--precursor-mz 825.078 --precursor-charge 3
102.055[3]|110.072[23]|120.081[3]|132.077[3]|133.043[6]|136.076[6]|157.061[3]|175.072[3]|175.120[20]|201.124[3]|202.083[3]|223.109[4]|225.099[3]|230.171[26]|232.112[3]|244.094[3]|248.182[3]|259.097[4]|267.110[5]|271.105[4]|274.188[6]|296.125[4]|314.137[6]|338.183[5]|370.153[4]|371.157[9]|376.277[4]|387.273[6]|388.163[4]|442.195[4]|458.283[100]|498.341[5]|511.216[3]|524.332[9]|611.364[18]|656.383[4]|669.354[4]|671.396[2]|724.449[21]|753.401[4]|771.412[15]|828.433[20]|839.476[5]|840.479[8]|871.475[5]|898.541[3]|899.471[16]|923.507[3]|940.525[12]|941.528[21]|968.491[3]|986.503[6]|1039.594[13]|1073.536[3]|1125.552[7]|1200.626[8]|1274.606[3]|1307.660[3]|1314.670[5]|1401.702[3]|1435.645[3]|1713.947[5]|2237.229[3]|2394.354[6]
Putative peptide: (+229.16)-K(+100.02)PTDGASSSNC(+57.02)VTDISHLVR, fairly high
Elemental formula: C99[13C]4H170N29[15N]O38S | Calculated mass: 2472.2118 Da | Matched intensity: 74% | Bonds covered: 17 of 19 | Residues the ladder does not order: P2-T3, S9-N10
Peak assignments: 175.120 = y1, 274.188 = y2, 387.273 = y3, 524.332 = y4, 611.364 = y5, 724.449 = y6, 839.476 = y7, 940.525 = y8, 1039.594 = y9, 458.283 = b1, 656.383 = b3, 771.412 = b4, 828.433 = b5, 899.471 = b6, 986.503 = b7, 1073.536 = b8, 1274.606 = b10, 753.401 = b4-18, 968.491 = b7-18, 871.475 = a6, 157.061 = int(SS-18), 175.072 = int(SS), 201.124 = int(VT), 202.083 = int(SN), 225.099 = int(SH), 244.094 = int(DGA), 296.125 = int(PTD-18), 314.137 = int(PTD), 338.183 = int(ISH), 371.157 = int(PTDG), 442.195 = int(PTDGA), 110.072 = immonium H, 133.043 = immonium C(cam), 230.171 = cleaved tag

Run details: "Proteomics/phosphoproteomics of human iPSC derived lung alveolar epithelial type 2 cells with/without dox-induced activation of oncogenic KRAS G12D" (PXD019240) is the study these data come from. The sample comes from Homo sapiens. The sample: strain: iPSC line with NKX2-1 GFP and SFTPC tdTomato reporters; material: iPSC-derived alveolar epithelial type 2 cells; genotype: doxycycline-inducible KRAS G12D in AAVS1; extract: whole proteome; tmt mix: doxycycline vs vehicle. The protein sample was treated with trypsin for digestion. The experiment used Q Exactive HF-X as its mass spectrometer. The software merged each recognised isotope cluster into one peak at charge 1.